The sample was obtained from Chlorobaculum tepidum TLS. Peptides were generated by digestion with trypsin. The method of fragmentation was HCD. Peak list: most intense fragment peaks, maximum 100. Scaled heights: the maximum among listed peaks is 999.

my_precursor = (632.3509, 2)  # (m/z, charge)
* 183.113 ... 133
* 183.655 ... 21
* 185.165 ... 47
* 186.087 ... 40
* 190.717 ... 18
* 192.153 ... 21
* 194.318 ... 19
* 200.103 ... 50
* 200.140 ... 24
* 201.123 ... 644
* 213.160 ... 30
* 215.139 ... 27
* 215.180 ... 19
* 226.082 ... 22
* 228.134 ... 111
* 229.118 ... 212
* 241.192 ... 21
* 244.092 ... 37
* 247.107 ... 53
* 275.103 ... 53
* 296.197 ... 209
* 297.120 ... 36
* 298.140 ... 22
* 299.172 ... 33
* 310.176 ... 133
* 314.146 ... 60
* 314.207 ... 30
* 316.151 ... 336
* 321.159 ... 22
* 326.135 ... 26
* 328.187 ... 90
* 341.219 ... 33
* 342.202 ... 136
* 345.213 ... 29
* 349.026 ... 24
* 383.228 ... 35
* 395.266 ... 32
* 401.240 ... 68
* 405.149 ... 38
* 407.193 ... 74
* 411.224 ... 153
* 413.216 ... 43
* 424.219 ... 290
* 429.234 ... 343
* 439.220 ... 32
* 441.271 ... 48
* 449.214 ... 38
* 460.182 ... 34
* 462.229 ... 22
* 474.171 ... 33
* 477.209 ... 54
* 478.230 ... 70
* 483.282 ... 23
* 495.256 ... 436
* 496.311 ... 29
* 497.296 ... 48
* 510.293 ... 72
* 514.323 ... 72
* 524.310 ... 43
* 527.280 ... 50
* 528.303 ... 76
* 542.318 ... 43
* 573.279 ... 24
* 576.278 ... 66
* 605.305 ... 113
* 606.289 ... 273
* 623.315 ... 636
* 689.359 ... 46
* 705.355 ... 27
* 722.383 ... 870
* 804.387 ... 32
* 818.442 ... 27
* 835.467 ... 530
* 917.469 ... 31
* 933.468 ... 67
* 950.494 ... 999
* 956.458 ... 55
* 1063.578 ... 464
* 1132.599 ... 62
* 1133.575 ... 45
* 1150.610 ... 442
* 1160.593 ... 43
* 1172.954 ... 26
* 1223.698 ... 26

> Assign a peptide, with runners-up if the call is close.
LSLDLVQANYK
Probability: 99%
Alternative assignments: none in contention

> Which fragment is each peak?
183.113 -> b2-18, 185.165 -> int(LV-28), 186.087 -> int(AN), 200.103 -> int(QA), 200.140 -> int(VQ-28), 201.123 -> b2, 213.160 -> int(LV), 228.134 -> int(VQ), 229.118 -> int(LD), 296.197 -> b3-18, 298.140 -> int(SLD-18), 299.172 -> int(VQA), 310.176 -> y2, 314.146 -> int(QAN), 314.207 -> b3, 316.151 -> int(SLD), 328.187 -> int(DLV), 341.219 -> int(LVQ), 342.202 -> int(LDL), 401.240 -> a4, 407.193 -> y3-17, 411.224 -> b4-18, 413.216 -> int(VQAN), 424.219 -> y3, 429.234 -> b4, 441.271 -> int(LDLV), 477.209 -> int(QANY), 478.230 -> y4-17, 495.256 -> y4, 514.323 -> a5, 524.310 -> b5-18, 542.318 -> b5, 606.289 -> y5-17, 623.315 -> y5, 705.355 -> y6-17, 722.383 -> y6, 818.442 -> y7-17, 835.467 -> y7, 933.468 -> y8-17, 950.494 -> y8, 1063.578 -> y9, 1132.599 -> y10-18, 1133.575 -> y10-17, 1150.610 -> y10

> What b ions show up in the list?
b2, b3, b4 and b5.

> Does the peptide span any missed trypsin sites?
Missed cleavages: none.